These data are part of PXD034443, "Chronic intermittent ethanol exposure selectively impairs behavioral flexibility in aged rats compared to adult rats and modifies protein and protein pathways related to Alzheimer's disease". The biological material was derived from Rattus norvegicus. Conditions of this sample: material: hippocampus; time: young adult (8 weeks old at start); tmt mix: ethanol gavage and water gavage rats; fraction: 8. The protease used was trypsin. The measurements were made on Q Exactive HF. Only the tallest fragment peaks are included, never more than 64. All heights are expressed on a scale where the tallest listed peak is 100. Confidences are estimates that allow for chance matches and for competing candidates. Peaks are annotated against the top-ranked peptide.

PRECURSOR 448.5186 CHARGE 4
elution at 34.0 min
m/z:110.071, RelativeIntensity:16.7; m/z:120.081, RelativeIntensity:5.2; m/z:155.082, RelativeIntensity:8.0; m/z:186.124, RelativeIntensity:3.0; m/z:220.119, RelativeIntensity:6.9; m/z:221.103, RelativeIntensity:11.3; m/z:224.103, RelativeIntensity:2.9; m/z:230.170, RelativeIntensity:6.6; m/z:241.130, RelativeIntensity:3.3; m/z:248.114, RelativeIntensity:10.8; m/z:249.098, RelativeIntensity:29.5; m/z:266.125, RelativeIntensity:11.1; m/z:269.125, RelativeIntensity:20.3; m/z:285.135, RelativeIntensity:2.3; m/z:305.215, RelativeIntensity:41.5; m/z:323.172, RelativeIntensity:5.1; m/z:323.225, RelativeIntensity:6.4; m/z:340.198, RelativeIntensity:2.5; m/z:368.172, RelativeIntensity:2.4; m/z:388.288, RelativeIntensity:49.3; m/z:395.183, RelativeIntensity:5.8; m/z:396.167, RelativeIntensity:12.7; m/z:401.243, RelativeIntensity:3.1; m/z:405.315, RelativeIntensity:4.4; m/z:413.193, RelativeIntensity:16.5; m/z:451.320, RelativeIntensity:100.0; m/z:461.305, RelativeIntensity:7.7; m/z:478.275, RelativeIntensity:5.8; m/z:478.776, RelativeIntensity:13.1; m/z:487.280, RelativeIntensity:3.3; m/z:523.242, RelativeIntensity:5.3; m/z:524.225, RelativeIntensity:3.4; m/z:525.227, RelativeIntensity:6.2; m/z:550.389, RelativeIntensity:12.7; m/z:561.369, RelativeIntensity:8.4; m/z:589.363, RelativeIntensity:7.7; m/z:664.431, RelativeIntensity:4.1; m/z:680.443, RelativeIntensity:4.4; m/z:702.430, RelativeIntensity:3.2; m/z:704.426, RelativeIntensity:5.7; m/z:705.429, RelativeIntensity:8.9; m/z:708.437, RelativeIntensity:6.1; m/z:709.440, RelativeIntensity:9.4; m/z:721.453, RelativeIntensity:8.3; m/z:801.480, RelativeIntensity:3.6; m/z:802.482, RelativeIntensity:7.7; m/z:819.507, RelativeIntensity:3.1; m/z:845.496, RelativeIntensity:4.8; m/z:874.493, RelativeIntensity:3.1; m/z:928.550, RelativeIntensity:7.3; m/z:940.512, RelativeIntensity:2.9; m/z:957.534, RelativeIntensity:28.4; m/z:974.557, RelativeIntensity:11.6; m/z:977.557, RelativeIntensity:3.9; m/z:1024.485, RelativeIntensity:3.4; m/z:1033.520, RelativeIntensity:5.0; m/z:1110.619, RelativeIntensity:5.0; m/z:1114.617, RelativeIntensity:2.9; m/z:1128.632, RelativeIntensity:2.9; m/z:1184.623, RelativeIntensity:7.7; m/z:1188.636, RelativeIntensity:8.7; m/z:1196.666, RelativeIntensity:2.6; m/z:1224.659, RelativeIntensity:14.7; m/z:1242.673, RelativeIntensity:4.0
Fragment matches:
451.320  y1 +K[TMTpro]
550.389  y2 +V
664.431  y3 +N
721.453  y4 +G
266.125  b2 +QH
413.193  b3 +F
487.280  b5^2 +QK[TMTpro]
704.426  y4-NH3
801.480  y5-NH3
401.243  y5-NH3^2
248.114  b2-H2O
249.098  b2-NH3
395.183  b3-H2O
396.167  b3-NH3
523.242  b4-H2O
524.225  b4-NH3
478.275  b5-H2O^2
155.082  internal-PG
269.125  internal-PGN
285.135  internal-HF
561.369  internal-QK[TMTpro]
708.437  internal-FQK[TMTpro]
845.496  internal-HFQK[TMTpro]
110.071  immonium H
120.081  immonium F
305.215  intact tag
Hits:
#1 QHFQK[TMTpro]PGNVK[TMTpro] (almost certain)
Mass error: +0.3 ppm | Matched intensity: 55% | Source protein: MICOS complex subunit (Apoo, M0R7V3) | Organism: Rattus norvegicus | Order not shown by the fragments: Q1-H2, Q4-K5